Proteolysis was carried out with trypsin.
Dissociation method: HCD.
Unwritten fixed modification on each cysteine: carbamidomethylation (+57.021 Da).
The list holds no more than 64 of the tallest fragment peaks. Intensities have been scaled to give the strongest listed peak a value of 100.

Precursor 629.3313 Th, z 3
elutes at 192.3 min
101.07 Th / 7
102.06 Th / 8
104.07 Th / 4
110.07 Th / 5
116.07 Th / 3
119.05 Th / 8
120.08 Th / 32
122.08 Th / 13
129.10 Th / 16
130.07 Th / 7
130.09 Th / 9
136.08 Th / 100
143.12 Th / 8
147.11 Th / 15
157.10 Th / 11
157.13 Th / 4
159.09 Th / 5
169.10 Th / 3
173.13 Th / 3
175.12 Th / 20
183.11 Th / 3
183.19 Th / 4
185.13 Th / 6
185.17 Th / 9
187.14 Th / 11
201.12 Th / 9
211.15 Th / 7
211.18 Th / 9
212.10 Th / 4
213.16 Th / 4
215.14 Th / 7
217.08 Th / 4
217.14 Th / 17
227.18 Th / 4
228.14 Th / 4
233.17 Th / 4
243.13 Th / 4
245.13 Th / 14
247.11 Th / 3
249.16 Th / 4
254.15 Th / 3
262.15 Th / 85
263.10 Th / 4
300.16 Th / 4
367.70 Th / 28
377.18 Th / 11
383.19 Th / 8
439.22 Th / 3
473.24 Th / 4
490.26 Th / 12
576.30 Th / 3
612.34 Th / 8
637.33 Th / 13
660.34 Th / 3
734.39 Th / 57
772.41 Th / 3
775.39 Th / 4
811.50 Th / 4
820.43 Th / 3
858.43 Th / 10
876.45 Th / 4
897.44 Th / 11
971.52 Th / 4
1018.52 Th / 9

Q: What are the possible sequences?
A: LAQEGIYTLYPFIN[Deamidated]SR
Chance of being right: 99%

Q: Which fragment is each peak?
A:
101.07 imm. Q
102.06 imm. E
120.08 imm. F
136.08 imm. Y
157.13 a2
175.12 y1
185.13 b2
187.14 TL-CO internal
215.14 TL internal
245.13 y2-NH3
262.15 y2
300.16 EGI internal
367.70 y6²⁺
377.18 y3
473.24 y4-NH3
490.26 y4
612.34 b6
637.33 y5
734.39 y6
775.39 b7
858.43 b8-H2O
876.45 b8
897.44 y7
971.52 b9-H2O

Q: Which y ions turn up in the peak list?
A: y1, y2, y3, y4, y5, y6 and y7.

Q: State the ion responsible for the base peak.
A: Identity of m/z 136.08: imm. Y - the immonium ion of tyrosine.

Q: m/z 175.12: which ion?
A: At m/z 175.12: y1, corresponding to the last residue (R), charge 1+.